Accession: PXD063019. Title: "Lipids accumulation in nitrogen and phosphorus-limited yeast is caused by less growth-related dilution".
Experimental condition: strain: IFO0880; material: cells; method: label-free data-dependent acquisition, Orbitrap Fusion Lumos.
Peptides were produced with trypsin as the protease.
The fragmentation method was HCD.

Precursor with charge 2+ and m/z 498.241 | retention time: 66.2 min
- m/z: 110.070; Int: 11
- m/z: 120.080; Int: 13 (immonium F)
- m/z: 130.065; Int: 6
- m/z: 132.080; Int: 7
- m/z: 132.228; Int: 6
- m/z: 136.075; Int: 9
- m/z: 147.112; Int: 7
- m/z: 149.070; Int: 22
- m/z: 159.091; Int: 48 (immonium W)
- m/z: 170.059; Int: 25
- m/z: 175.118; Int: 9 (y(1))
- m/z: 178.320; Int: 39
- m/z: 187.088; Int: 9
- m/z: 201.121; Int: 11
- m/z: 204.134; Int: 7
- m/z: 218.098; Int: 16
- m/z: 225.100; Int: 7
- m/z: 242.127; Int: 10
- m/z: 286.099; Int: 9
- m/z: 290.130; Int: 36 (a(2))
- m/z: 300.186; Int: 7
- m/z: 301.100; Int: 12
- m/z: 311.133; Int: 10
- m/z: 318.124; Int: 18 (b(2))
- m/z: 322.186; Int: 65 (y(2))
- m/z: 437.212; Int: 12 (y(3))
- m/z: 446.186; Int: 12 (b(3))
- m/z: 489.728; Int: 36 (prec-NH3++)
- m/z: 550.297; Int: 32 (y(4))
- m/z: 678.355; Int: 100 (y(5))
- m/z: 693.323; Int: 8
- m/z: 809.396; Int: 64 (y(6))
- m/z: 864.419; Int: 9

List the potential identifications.
WMQIDFR
Est. probability: 0.99